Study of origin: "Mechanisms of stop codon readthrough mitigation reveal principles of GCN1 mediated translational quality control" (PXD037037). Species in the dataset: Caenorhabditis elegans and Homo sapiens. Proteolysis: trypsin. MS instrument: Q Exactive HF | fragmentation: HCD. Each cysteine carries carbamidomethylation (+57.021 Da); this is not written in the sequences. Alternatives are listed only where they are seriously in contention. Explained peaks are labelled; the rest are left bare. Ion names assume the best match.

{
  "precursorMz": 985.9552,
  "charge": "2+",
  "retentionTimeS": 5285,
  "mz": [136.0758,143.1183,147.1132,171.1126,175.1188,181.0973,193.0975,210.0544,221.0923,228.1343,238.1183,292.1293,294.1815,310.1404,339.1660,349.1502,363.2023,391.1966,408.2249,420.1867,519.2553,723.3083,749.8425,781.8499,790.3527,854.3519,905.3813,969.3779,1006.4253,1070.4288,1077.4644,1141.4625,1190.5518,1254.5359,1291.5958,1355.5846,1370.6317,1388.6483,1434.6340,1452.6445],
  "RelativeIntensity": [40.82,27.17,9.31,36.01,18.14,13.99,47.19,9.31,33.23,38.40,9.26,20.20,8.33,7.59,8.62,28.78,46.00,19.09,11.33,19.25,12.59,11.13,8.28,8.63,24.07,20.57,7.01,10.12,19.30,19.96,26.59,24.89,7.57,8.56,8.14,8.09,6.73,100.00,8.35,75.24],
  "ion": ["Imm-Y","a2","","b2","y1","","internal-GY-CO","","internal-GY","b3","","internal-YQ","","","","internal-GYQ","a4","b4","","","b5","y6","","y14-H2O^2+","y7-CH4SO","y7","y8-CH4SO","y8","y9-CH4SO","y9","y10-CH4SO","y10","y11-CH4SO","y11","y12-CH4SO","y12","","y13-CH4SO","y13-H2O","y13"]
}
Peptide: AVGYQPTLATDMGSM[+15.9949]QER, 0.95
Modified residues: oxidation on M15 | Chemical formula: C81H131N23O30S2 | Calculated monoisotopic mass: 1969.8874 Da | Share of listed intensity explained: 87% | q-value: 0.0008 | Protein: ATP synthase subunit beta, mitochondrial (atp-2, P46561) | Protein positions: 337-354 | Protein's organism: Caenorhabditis elegans | Observed mass: 1969.896 Da | Order taken from the database: A1-V2, G13-E17